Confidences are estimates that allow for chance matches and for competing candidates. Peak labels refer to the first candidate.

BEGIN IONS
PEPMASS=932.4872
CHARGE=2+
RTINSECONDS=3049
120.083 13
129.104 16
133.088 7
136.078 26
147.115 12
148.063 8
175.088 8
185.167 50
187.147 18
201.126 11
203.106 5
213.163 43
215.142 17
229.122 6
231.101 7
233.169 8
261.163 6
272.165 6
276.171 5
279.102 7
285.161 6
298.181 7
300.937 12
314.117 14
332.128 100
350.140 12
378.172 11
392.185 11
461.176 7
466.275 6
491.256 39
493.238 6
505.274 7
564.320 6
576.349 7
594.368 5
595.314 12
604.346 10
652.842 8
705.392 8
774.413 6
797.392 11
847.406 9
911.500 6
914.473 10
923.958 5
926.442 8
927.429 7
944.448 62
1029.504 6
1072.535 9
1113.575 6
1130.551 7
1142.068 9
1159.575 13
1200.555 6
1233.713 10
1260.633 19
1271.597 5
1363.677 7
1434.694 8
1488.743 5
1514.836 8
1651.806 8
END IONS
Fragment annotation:
- 136.078: imm(Y)
- 148.063: y1
- 185.167: a2
- 187.147: internal IT-CO
- 201.126: internal TV
- 213.163: b2
- 215.142: internal IT
- 229.122: internal DI
- 272.165: internal ATV
- 279.102: internal YD
- 332.128: y2-H2O
- 350.140: y2
- 378.172: internal VYD
- 392.185: internal YDI
- 461.176: y3-H2O
- 466.275: internal PPATV
- 491.256: b4
- 493.238: internal YDIT
- 576.349: a5
- 595.314: internal PPATVE
- 604.346: b5
- 705.392: b6
- 774.413: b7-H2O
- 926.442: y8-H2O
- 944.448: y8
- 1072.535: y9
- 1159.575: y10
- 1260.633: y11
- 1488.743: y13
- 1514.836: b14
- 1651.806: y14
Best candidate: IVYDITSKPPATVEW(ox)E
Assignment confidence: high
PTMs: oxidation on W15
Molecular formula: C86H130N18O28
Cleavages seen: 9 of 15
Order not fixed by the main ion series: I1-V2, P9-E14

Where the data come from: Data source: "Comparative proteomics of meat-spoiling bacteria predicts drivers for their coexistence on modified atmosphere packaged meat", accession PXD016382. Digestion was done with trypsin. Measured on Q Exactive HF-X (HCD).